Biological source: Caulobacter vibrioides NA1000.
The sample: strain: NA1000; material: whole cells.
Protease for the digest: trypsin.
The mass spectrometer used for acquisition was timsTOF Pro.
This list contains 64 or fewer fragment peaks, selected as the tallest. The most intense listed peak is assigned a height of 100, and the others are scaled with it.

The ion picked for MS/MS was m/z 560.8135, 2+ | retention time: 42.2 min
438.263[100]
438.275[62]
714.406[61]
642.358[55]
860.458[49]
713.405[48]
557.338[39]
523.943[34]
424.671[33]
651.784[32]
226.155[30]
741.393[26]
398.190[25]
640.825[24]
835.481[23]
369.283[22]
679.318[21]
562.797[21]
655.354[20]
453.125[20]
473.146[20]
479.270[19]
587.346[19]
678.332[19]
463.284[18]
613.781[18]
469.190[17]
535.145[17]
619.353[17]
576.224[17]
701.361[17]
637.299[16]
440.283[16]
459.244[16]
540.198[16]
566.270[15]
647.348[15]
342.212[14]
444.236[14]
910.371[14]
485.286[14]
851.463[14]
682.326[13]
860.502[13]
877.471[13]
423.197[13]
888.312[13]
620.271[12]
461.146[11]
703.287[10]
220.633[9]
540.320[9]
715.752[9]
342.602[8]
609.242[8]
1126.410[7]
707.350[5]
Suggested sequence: FLFAGFPPPK
Confidence in the match: 0.99
Elemental formula: C59H81N11O11 | Monoisotopic mass: 1119.6117 Da | Cleavages seen: 4 of 9 | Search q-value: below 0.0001 | Source protein: Ribosomal RNA small subunit methyltransferase I (rsmI, A0A0H3C5A7) | Location: 144-153 | Taxon: Caulobacter vibrioides | Measured neutral mass: 1119.612 Da
Interpreted peaks: [(438.28, "y4"), (642.36, "y6 +GF"), (713.41, "y7 +A"), (479.27, "b4"), (877.47, "b8"), (226.16, "y2-H2O")]